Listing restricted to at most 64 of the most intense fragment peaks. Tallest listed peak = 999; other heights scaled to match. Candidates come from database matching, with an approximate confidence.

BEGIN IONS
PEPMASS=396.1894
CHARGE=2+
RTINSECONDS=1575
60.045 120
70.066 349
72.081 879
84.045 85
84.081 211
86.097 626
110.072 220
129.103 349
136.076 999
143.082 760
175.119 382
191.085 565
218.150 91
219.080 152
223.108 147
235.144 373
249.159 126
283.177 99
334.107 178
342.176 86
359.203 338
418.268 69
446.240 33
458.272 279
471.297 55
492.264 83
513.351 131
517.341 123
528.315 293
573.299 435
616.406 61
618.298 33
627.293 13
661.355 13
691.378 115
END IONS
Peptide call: SMDVPSR - 0.98
Modified residues: none
Calculated mass: 790.3643 Da
Mass error: -0.1 ppm
Share of listed intensity explained: 42%
Bonds covered: 4 of 6
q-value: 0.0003
Protein match: U2 snRNP-associated SURP motif-containing protein (U2surp, Q6NV83)
Protein positions: 244-250
Neutral mass: 790.364 Da
Order taken from the database: S1-M2, P5-S6
Interpreted peaks:
a1 60.045
immonium P 70.066
immonium V 72.081
y1 175.119
a2 191.085
b2 219.080
b3 334.107
y3-NH3 342.176
y3 359.203
y4 458.272
y5 573.299

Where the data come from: The sample originates from Mus musculus. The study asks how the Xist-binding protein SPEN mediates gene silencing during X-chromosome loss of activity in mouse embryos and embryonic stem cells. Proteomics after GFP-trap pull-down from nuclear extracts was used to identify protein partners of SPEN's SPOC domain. The proteins underwent trypsin digestion. The peptide ions were fragmented by HCD; the mass spectrometer was Q Exactive HF-X.